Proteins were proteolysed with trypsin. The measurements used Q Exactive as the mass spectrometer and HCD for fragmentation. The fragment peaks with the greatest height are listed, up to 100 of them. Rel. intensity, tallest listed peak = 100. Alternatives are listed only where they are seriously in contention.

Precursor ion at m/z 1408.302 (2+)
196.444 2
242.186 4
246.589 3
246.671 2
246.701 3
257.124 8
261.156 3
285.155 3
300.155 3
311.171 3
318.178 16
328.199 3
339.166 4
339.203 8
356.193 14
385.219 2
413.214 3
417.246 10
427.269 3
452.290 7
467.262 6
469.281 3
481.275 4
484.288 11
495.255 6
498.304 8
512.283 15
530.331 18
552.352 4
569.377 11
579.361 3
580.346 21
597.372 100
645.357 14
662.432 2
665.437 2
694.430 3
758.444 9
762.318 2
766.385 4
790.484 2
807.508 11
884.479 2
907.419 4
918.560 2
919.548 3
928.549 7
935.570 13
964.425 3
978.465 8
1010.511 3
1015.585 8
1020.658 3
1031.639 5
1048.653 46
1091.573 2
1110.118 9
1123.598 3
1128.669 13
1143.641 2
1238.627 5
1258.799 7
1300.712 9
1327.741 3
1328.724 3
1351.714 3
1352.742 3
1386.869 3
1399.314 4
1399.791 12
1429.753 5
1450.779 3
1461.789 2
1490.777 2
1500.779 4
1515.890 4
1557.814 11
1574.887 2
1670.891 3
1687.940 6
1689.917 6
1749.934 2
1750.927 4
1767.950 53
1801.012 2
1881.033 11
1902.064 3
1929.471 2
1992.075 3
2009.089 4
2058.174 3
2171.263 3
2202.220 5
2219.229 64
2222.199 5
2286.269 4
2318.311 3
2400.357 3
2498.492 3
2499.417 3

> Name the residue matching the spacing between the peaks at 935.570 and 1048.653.
The peaks are 113.083 apart, matching leucine or isoleucine (L/I) with residue mass 113.084.

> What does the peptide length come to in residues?
28 residues in total.

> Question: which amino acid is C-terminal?
K = lysine.

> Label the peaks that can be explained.
  261.156 y2
  318.178 y3
  417.246 y4
  530.331 y5
  645.357 y6
  758.444 y7
  928.549 y9
  1015.585 y10
  1128.669 y11
  1300.712 y13
  1429.753 y14
  1500.779 y15
  1557.814 y16
  1670.891 y17
  1767.950 y18
  884.479 y18^2
  1881.033 y19
  2009.089 y20
  2219.229 y22
  1110.118 y22^2
  2318.311 y23
  242.186 b2
  427.269 b4
  498.304 b5
  597.372 b6
  694.430 b7
  807.508 b8
  935.570 b9
  1048.653 b10
  1258.799 b12
  1515.890 b15
  1687.940 b17
  1801.012 b18
  2058.174 b21
  2171.263 b22
  2286.269 b23
  1143.641 b23^2
  1749.934 y18-18
  1750.927 y18-17
  1992.075 y20-17
  2202.220 y22-17
  481.275 b5-17
  579.361 b6-18
  580.346 b6-17
  790.484 b8-17
  569.377 a6
  1020.658 a10
  1399.791 precursor-17^2
  257.124 int. ANA
  285.155 int. NAV
  339.203 int. PIQ
  356.193 int. ANAV
  385.219 int. KANA
  452.290 int. PIQL

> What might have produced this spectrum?
LKANAVPIQLPIGAEGDLSGIIDLVGNK
Estimated confidence: 0.99

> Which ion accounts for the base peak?
The peak at m/z 597.372 belongs to b6, i.e. the first 6 residues (LKANAV), charge 1+.

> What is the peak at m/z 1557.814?
At m/z 1557.814 the ion is y16, which denotes the last 16 residues (GAEGDLSGIIDLVGNK), charge 1+.

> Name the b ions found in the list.
b2, b4, b5, b6, b7, b8, b9, b10, b12, b15, b17, b18, b21, b22 and b23.

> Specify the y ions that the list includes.
y2, y3, y4, y5, y6, y7, y9, y10, y11, y13, y14, y15, y16, y17, y18, y19, y20, y22 and y23.